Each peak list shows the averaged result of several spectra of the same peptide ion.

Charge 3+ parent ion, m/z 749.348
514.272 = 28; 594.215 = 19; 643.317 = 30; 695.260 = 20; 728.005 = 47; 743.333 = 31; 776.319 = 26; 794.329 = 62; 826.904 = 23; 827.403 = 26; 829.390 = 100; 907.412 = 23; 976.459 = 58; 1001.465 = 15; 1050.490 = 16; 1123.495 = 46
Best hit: M[+15.9949]PGYETVLTDFFWEMVHK, 0.99
Modifications: oxidation on M1
Intensity explained: 97%
Bond coverage: 10 of 17
Protein match: Inositol-tetrakisphosphate 1-kinase 1 (ITPK1, Q84Y01)
Organism: Zea mays
Order not shown by the fragments: M1-P2, G3-E5, T9-D10, M15-K18
Peak labels:
y4: 514.272
b5: 594.215
y5: 643.317
b6: 695.260
precursor-CH4SO³⁺: 728.005
precursor-H2O³⁺: 743.333
b7-H2O: 776.319
b7: 794.329
y13²⁺: 826.904
y13²⁺ iso1: 827.403
y6: 829.390
b8: 907.412
y7: 976.459
y16²⁺: 1001.465
b10: 1123.495

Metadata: In terms of species, the sample is from Zea mays. MS/MS fragmentation: CID.